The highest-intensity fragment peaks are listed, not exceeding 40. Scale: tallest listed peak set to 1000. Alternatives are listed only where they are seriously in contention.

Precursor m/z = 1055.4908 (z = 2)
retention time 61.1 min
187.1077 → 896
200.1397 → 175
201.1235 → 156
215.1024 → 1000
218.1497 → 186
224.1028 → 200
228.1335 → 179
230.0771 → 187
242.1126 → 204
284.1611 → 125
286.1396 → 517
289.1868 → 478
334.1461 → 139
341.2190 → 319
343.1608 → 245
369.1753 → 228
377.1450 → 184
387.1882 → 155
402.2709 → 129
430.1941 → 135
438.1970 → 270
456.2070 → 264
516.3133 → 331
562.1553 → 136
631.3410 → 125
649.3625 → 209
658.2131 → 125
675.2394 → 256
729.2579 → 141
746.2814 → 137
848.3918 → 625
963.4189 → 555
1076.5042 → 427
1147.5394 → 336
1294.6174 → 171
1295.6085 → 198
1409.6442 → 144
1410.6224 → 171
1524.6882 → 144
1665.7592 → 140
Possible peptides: {"DVATSLNDFALDGC[+57.0215]DNIAAK": 0.99}
Modifications: carbamidomethylation on C14 | Monoisotopic mass: 2108.9684 Da | Cleavages seen: 14 of 19 | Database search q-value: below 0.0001 | Source protein: Paraflagellar rod protein-like protein (LMXM_27_1850, E9AZ87) | Protein positions: 389-408 | Organism: Leishmania mexicana
Fragment annotation: 218.15: y(2), 289.19: y(3), 402.27: y(4), 516.31: y(5), 631.34: y(6), 848.39: y(8), 963.42: y(9), 1076.50: y(10), 1147.54: y(11), 1294.62: y(12), 1409.64: y(13), 215.10: b(2), 286.14: b(3), 387.19: b(4), 200.14: y(2)-H2O, 201.12: y(2)-NH3, 369.18: b(4)-H2O, 456.21: b(5)-H2O, 187.11: a(2), 228.13: internal-LN, 230.08: internal-ND, 343.16: internal-LND, 377.15: internal-NDF, 430.19: internal-SLND

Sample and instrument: Taxon: Leishmania mexicana MHOM/GT/2001/U1103. Promastigotes extracted with 1% octylglucoside, then 1M NaCl; flagellar skeletons purified by sucrose gradient centrifugation; FASP tryptic digestion; LC-MS/MS on Q Exactive; label-free quantitation (SINQ). Peptides were generated by digestion with trypsin. Spectra were recorded on Q Exactive using HCD fragmentation.